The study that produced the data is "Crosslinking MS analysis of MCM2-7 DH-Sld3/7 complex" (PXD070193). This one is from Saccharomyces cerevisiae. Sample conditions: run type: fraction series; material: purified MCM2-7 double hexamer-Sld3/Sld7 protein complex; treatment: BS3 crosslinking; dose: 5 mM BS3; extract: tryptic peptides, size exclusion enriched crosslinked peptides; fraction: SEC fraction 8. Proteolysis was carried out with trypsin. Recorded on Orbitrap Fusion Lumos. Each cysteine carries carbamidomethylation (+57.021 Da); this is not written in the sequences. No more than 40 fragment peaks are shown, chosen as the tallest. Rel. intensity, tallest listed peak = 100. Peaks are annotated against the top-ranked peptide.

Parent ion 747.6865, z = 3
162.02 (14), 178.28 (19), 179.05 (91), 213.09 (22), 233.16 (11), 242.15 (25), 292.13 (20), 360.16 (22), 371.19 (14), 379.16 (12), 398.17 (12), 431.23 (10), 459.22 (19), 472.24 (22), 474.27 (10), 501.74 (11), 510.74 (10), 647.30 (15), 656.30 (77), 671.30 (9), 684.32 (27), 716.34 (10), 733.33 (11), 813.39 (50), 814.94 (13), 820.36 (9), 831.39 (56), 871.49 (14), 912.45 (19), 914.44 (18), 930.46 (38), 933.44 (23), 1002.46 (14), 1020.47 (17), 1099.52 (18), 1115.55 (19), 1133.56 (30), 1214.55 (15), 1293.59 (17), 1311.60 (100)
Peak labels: 179.05 y1 +C | 292.13 y2 +L | 379.16 y3 +S | 716.34 y6 +HSI | 813.39 y7 +P | 914.44 y8 +T | 1099.52 y10 +GQ | 1214.55 y11 +D | 1311.60 y12 +P | 656.30 y12++ | 242.15 b2 +LQ | 371.19 b3 +E | 472.24 b4 +T | 684.32 b6 +PD | 831.39 b7 +F | 930.46 b8 +V | 1293.59 y12-H2O | 647.30 y12-H2O++ | 912.45 b8-H2O | 213.09 internal PD | 360.16 internal PDF | 398.17 internal PDGQ | 459.22 internal PDFV | 671.30 internal PDFVPD
Shortlist:
1) LQETPDFVPDGQTPHSISLC (99%)
Modifications: only the fixed ones
Chemical formula: C97H149N25O34S
Precursor error: -1.9 ppm
Bond coverage: 14 of 19
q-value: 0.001
Source protein: DNA replication licensing factor MCM4 (MCM4, P30665)
Residues: 399-418
Measured neutral mass: 2240.038 Da
Termini: one end was not made by the enzyme